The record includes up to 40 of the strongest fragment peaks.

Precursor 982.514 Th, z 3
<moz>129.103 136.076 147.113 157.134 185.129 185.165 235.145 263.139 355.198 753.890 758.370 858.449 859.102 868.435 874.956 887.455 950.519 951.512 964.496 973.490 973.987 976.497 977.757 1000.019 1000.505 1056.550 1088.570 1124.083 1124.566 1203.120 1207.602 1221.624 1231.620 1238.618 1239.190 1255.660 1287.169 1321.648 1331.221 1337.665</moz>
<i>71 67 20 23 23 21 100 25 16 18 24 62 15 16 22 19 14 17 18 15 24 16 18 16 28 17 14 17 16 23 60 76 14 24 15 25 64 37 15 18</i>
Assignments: 1088.570 y18++; 1124.083 y19++ +A; 1203.120 y21++ +GT; 1287.169 y23++ +PA; 887.455 y24+++ +S; 185.129 b2 +AI; 355.198 b4-H2O; 157.134 a2; 976.497 p-H2O+++
Best match: AITSPAGTADVM(+15.99)EVLTNVELKEDEIKR
Certainty: 60%
Lower-ranked matches: none in contention
Neutral mass: 2944.520 Da

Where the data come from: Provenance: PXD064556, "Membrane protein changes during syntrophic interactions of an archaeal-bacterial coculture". Species in the dataset: Nitratidesulfovibrio vulgaris str. Hildenborough and Methanococcus maripaludis S2. Stationary-phase cells pelleted, washed, sonicated in Tris; 100 µg protein reduced, alkylated and trypsin-digested by protein aggregation capture; peptides analysed by EASY nanoLC1000 with Orbitrap Exploris 480 MS/MS, label-free. Sample conditions: treatment: monoculture; material: whole cells; medium: CCMA medium, anaerobic, 37 °C; time: stationary phase. The enzyme used for digestion was trypsin. Instrument: Orbitrap Exploris 480; fragmentation: HCD.